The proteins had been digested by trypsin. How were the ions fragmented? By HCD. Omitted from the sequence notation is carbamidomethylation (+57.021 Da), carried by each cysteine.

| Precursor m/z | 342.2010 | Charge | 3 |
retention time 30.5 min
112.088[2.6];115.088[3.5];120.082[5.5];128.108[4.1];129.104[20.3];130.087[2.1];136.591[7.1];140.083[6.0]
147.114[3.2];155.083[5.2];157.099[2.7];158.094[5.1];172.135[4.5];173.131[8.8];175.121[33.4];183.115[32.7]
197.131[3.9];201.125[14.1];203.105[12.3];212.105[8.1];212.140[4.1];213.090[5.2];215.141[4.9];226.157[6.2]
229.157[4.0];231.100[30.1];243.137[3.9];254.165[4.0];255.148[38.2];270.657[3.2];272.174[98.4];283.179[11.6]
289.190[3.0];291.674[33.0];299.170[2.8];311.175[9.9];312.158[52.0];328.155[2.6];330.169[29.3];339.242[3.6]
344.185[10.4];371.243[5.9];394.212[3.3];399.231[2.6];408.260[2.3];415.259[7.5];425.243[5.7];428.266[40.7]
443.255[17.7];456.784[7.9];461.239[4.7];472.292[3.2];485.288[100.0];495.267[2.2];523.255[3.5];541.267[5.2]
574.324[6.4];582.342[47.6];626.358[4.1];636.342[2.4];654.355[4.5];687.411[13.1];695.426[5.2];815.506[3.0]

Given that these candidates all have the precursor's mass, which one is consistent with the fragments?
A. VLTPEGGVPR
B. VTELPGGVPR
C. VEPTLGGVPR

Answer: B, VTELPGGVPR.

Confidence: 99%
Assigned peaks: R-NH3 immonium = 112.088; int. GV-CO = 129.104; y2 2+ = 136.591; int. PG = 155.083; int. GV = 157.099; y1-NH3 = 158.094; a2 = 173.131; y1 = 175.121; b2-H2O = 183.115; int. VP = 197.131; b2 = 201.125; int. TE-CO = 203.105; int. PGG = 212.105; int. TE-H2O = 213.090; int. EL-CO = 215.141; int. TE = 231.100; int. EL = 243.137; y2-H2O = 254.165; y2-NH3 = 255.148; y2 = 272.174; y6 2+ = 291.674; int. PGGV = 311.175; b3-H2O = 312.158; b3 = 330.169; int. TEL = 344.185; y3 = 371.243; a4 = 415.259; b4-H2O = 425.243; y4 = 428.266; b4 = 443.255; y5 = 485.288; y6 = 582.342; a7 = 626.358; b7-H2O = 636.342; b7 = 654.355; y7 = 695.426